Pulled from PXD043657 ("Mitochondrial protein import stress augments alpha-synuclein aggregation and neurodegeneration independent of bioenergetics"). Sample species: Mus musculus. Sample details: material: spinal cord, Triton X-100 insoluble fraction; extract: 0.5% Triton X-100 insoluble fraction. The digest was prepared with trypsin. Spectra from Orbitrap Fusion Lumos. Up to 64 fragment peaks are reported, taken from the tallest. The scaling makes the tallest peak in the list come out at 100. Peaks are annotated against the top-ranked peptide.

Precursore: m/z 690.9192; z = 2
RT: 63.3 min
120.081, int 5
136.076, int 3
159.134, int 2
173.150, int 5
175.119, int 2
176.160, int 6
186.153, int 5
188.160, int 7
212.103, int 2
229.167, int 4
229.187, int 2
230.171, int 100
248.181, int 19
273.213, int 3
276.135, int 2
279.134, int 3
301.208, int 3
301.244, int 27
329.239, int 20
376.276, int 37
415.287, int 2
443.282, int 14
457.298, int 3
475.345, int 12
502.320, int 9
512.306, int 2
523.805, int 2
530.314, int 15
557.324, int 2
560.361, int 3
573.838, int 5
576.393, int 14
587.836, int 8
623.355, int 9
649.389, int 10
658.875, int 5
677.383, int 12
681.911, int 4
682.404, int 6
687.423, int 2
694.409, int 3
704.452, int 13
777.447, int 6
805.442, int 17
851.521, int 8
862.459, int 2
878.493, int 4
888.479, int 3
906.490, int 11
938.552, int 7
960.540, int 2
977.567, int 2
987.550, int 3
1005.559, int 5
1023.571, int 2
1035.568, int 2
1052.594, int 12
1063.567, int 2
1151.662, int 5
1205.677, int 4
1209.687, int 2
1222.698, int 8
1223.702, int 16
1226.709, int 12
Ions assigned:
m/z 376.28: y1 +K[TMT6plex]
m/z 475.35: y2 +V
m/z 576.39: y3 +T
m/z 704.45: y4 +Q
m/z 851.52: y5 +F
m/z 938.55: y6 +S
m/z 1052.59: y7 +N
m/z 329.24: b1 +[TMT6plex]-V
m/z 443.28: b2 +N
m/z 530.31: b3 +S
m/z 677.38: b4 +F
m/z 805.44: b5 +Q
m/z 906.49: b6 +T
m/z 1005.56: b7 +V
m/z 687.42: y4-NH3
m/z 1035.57: y7-NH3
m/z 512.31: b3-H2O
m/z 888.48: b6-H2O
m/z 987.55: b7-H2O
m/z 301.24: a1
m/z 415.29: a2
m/z 502.32: a3
m/z 649.39: a4
m/z 777.45: a5
m/z 878.49: a6
m/z 977.57: a7
m/z 681.91: parent-H2O(2+)
m/z 682.40: parent-NH3(2+)
m/z 276.14: FQ internal
m/z 120.08: F immonium
m/z 230.17: whole tag
Plausible peptides:
* [TMT6plex]-VNSFQTVK[TMT6plex] | confident, 99%
PTMs: a TMT 6/10/11-plex tag on the N-terminus and a TMT 6/10/11-plex tag on K8
Precursor mass error: +4.3 ppm
Bond coverage: 7 of 7
Order not shown by the fragments: none